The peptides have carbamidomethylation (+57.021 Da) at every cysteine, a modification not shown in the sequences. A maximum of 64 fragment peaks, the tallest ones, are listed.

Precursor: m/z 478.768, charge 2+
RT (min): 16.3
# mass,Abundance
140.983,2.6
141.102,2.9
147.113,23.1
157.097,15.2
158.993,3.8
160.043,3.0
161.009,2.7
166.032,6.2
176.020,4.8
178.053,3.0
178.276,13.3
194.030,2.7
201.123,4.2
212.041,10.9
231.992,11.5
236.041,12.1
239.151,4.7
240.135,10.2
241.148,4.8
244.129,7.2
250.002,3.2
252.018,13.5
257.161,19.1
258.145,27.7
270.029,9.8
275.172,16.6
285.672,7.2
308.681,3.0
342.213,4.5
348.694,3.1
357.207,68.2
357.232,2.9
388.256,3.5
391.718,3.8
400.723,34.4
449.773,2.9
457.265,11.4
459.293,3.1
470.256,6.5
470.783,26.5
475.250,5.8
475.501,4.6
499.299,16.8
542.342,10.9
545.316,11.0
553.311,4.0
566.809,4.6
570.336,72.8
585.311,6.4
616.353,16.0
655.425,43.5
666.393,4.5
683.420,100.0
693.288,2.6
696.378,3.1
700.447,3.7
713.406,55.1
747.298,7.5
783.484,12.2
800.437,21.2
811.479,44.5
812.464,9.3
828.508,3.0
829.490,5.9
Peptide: [Carbamyl]-LSPANQRK
Posterior probability: 65%
Next best: [Carbamyl]-LSPANRQK (prob. 20%)
These differ by one swap of neighbours.
Measured neutral mass: 955.521 Da
Annotated peaks for the first candidate:
147.113  y1
157.097  b1
244.129  b2
308.681  y5 2+
348.694  y6-NH3 2+
357.207  y6 2+
391.718  y7-H2O 2+
400.723  y7 2+
470.256  precursor-NH3 2+
545.316  y4
616.353  y5
696.378  y6-NH3
713.406  y6
800.437  y7

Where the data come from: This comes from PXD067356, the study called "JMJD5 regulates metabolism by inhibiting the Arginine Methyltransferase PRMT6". The study covers Homo sapiens and Mus musculus. Recorded for this sample: genotype: JMJD5 wild type. Proteolysis was carried out with trypsin. The fragmentation method was HCD, and the measurements were made on Orbitrap Fusion Lumos.